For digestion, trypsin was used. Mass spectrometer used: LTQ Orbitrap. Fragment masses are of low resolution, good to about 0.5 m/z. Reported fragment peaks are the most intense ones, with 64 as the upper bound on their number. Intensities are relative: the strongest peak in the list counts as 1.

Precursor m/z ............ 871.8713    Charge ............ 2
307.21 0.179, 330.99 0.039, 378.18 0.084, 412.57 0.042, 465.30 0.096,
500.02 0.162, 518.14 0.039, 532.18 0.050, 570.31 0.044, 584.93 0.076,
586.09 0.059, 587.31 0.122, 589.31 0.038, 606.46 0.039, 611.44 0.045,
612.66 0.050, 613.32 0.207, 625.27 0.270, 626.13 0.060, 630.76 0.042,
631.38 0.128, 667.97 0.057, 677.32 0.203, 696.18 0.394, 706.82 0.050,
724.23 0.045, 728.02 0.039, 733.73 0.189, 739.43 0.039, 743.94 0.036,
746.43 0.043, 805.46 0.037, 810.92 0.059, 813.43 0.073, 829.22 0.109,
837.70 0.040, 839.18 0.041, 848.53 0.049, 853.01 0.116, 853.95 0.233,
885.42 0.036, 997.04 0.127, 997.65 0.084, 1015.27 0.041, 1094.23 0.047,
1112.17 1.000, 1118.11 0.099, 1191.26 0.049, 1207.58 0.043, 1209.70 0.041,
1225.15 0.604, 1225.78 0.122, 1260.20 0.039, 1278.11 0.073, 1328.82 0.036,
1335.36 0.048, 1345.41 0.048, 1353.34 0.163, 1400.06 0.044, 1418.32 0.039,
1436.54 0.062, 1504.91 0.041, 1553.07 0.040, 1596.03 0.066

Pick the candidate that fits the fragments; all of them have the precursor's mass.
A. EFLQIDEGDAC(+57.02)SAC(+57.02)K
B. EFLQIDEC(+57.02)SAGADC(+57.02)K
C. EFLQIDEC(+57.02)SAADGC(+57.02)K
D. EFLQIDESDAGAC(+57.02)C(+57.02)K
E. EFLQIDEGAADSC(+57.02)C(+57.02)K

Answer: A

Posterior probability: 0.99
Ion assignments: 307.21: y2+ +C(+57.02)K, 378.18: y3+ +A, 465.30: y4+ +S, 625.27: y5+ +C(+57.02), 696.18: y6+ +A, 997.04: y9+ +EGD, 1112.17: y10+ +D, 1225.15: y11+ +I, 1353.34: y12+ +Q, 677.32: y12++, 733.73: y13++ +L, 518.14: b4+, 631.38: b5+ +I, 746.43: b6+ +D, 1436.54: b13+, 1094.23: y10-H2O+, 1335.36: y12-H2O+, 500.02: b4-H2O+, 613.32: b5-H2O+ or y11++, 626.13: y5+ iso1